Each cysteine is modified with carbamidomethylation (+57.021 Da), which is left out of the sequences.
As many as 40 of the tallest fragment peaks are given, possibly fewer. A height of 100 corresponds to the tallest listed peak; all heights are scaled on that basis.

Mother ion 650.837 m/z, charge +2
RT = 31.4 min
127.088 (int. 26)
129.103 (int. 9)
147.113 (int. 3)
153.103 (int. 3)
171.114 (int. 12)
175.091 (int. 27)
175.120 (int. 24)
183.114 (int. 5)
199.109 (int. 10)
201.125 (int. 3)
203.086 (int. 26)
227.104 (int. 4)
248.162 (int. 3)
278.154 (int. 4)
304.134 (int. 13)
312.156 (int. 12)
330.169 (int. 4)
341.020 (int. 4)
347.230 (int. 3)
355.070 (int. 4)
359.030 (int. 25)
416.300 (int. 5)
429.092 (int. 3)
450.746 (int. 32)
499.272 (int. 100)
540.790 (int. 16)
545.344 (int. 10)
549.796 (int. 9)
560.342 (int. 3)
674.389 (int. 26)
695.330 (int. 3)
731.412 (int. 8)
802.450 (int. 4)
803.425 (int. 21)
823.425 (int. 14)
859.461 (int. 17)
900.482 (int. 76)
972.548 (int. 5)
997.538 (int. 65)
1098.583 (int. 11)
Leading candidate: AMTPPEEELKR 99%
Mods: none; Elemental formula: C55H93N15O19S; Matched intensity: 75%; Backbone bonds with an ion: 8 of 10; Organism: Homo sapiens; Order not shown by the fragments: A1-M2, L9-K10
Assigned peaks:
127.088 (int. 26) n/a
129.103 (int. 9) n/a
147.113 (int. 3) n/a
153.103 (int. 3) n/a
171.114 (int. 12) int(TP-CO)
175.091 (int. 27) a2+
175.120 (int. 24) y1+
183.114 (int. 5) n/a
199.109 (int. 10) int(TP)
201.125 (int. 3) n/a
203.086 (int. 26) b2+
227.104 (int. 4) int(PE)
248.162 (int. 3) n/a
278.154 (int. 4) n/a
304.134 (int. 13) b3+
312.156 (int. 12) n/a
330.169 (int. 4) n/a
341.020 (int. 4) n/a
347.230 (int. 3) n/a
355.070 (int. 4) n/a
359.030 (int. 25) n/a
416.300 (int. 5) y3+
429.092 (int. 3) n/a
450.746 (int. 32) y7++
499.272 (int. 100) y8++
540.790 (int. 16) y9-H2O++
545.344 (int. 10) y4+
549.796 (int. 9) y9++
560.342 (int. 3) n/a
674.389 (int. 26) y5+
695.330 (int. 3) int(PPEEEL)
731.412 (int. 8) n/a
802.450 (int. 4) n/a
803.425 (int. 21) y6+
823.425 (int. 14) n/a
859.461 (int. 17) n/a
900.482 (int. 76) y7+
972.548 (int. 5) n/a
997.538 (int. 65) y8+
1098.583 (int. 11) y9+

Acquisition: Sample organism: Homo sapiens. Note that fragmentation was by HCD.